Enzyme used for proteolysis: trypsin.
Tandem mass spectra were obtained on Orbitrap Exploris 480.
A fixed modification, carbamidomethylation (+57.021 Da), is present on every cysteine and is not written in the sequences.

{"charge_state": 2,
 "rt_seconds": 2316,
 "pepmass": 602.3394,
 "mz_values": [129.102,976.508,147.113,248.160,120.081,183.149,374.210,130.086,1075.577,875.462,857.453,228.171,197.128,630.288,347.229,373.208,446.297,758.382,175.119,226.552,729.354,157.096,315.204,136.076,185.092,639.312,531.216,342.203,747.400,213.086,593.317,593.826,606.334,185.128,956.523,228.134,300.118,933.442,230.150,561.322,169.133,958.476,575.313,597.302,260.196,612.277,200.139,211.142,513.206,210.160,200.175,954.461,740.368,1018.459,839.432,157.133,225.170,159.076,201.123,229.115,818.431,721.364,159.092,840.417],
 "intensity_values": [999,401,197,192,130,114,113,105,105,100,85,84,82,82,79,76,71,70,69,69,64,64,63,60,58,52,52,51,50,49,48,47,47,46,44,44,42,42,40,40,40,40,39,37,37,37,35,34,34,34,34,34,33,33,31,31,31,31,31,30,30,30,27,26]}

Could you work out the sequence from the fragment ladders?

Taking the precursor at m/z 602.3394 with its charge of 2+, we get a neutral mass of 1202.664 Da.

y series, C-terminal end first, starting from the mass of water plus a proton (19.018):
y1 147.113: +128.095 = K
y2 248.160: +101.047 = T
y3 347.229: +99.069 = V
y4 446.297: +99.068 = V
y5 561.322: +115.025 = D
y6 747.400: +186.078 = W
y 875.462: +128.062 = possibly Q, or A + G
y 976.508: +101.046 = T
y 1075.577: +99.069 = V
Step from the last y ion to MH+: 128.09 = K

Take a proton (1.007) as the start and read the b series from the N-terminus:
b2 228.171: +227.164 = possibly K + V
b 758.382: +530.211 = a gap of unknown composition
b 857.453: +99.071 = V
b 956.523: +99.070 = V
Step from the last b ion to MH+ less water: 229.14 = possibly K + T

These steps get as far as KVT<gap 128.062>WDVVTK, leaving the gaps open.

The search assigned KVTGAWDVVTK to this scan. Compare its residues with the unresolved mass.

128.062 Da is GA, whose residues add up to 128.059.
Its calculated mass is 1202.666 Da, and the precursor gives 1202.664.

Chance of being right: 0.99
Fragment ions:
129.102: y1-H2O
130.086: y1-NH3
147.113: y1
159.076: internal TG
159.092: W immonium
200.175: a2
201.123: internal VT
210.160: b2-H2O
211.142: b2-NH3
228.171: b2
230.150: y2-H2O
248.160: y2
347.229: y3
446.297: y4
561.322: y5
593.826: parent-NH3²⁺
740.368: b7-H2O
747.400: y6
758.382: b7
839.432: b8-H2O
840.417: b8-NH3
857.453: b8
875.462: y8
956.523: b9
976.508: y9
1075.577: y10